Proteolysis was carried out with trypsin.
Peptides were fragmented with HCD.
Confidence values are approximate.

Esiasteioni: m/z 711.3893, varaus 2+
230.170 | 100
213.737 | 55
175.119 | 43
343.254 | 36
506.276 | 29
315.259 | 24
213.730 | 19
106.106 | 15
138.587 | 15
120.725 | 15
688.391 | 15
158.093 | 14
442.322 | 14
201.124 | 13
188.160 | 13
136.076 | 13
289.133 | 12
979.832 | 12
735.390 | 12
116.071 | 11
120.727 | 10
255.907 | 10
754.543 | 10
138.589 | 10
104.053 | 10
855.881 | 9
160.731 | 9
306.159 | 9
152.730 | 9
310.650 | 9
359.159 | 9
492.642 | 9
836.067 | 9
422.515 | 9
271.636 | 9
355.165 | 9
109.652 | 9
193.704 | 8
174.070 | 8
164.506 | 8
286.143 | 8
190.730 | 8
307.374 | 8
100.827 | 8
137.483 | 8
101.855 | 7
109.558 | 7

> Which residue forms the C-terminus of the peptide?
Arginine, symbol R.

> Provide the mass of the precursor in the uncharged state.
The value is 1420.764 Da, the product of (m/z − 1.00728) and 2.

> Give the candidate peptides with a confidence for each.
[+229.1629]-LVMDLDISMR (prob. 99%)

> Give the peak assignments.
230.170 (whole tag), 175.119 (y1), 343.254 (b1), 506.276 (y4), 315.259 (a1), 688.391 (b4), 158.093 (y1-NH3), 442.322 (b2), 289.133 (y2-NH3), 104.053 (immonium M), 306.159 (y2)

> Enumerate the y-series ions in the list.
y1, y2 and y4.

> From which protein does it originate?
mitogen-activated protein kinase kinase (lic, Q9U983), residues 89 to 98.

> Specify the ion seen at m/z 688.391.
m/z 688.391 is labelled b4, which refers to the first 4 residues (LVMD), charge 1+.

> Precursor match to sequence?
Calculated m/z 711.3883 implies an error of +1.4 ppm.